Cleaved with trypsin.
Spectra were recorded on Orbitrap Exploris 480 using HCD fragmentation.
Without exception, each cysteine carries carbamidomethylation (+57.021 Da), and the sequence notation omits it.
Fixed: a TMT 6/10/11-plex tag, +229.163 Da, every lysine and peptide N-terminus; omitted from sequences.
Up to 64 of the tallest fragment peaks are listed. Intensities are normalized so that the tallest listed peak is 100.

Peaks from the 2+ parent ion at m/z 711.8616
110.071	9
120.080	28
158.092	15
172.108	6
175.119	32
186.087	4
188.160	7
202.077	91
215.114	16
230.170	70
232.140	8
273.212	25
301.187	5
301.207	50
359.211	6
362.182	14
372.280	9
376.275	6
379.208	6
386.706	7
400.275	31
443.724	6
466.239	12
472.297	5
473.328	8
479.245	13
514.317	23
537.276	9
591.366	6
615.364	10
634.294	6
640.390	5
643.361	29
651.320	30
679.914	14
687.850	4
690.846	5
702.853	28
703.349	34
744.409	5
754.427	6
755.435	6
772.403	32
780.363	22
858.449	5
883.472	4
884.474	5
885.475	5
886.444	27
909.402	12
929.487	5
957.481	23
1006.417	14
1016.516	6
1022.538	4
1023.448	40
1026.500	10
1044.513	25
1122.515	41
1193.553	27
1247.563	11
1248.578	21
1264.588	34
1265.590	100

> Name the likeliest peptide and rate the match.
- AVNEENASFGR 0.99

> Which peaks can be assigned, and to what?
175.12 y1
232.14 y2
379.21 y3
466.24 y4
537.28 y5
651.32 y6
780.36 y7
909.40 y8
1023.45 y9
1122.52 y10
301.21 b1
400.28 b2
514.32 b3
643.36 b4
772.40 b5
886.44 b6
957.48 b7
1044.51 b8
158.09 y1-NH3
215.11 y2-NH3
362.18 y3-NH3
634.29 y6-NH3
1006.42 y9-NH3
1026.50 b8-H2O
273.21 a1
372.28 a2
615.36 a4
744.41 a5
858.45 a6
929.49 a7
1016.52 a8
702.85 prec-H2O^2+
703.35 prec-NH3^2+
186.09 internal-NA
120.08 imm F
230.17 intact tag

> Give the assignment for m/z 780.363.
At m/z 780.363 the ion is y7, which denotes the last 7 residues (ENASFGR), charge 1+.